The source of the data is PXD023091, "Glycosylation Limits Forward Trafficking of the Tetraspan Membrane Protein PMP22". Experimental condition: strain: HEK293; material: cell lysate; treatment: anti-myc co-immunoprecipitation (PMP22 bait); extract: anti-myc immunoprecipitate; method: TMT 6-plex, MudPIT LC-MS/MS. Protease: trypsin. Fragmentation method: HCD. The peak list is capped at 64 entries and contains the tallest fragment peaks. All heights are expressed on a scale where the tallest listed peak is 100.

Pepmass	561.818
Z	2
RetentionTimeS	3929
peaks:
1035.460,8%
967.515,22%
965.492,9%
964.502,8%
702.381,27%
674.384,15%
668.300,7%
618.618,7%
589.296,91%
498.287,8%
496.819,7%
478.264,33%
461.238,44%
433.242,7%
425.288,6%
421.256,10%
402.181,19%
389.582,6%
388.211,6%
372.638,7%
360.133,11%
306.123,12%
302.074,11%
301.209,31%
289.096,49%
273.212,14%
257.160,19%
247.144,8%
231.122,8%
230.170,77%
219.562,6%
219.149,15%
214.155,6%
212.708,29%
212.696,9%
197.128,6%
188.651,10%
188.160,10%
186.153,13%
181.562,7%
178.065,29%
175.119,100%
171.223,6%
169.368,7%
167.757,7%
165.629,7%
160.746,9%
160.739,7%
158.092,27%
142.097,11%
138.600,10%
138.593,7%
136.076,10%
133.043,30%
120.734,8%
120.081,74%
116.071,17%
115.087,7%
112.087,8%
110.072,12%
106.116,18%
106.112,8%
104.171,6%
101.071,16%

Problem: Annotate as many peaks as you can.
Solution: 175.119 (y1); 421.256 (y3); 301.209 (b1); 461.238 (b2); 589.296 (b3); 702.381 (b4); 158.092 (y1-NH3); 257.160 (y2-NH3); 273.212 (a1); 433.242 (a2); 674.384 (a4); 402.181 (internal C[Carbamidomethyl]QI); 101.071 (immonium Q); 112.087 (immonium R-NH3); 120.081 (immonium F); 133.043 (immonium C(cam)); 230.170 (whole tag)

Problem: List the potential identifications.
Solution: [TMT6plex]-AC[Carbamidomethyl]QIFVR
Confidence: strong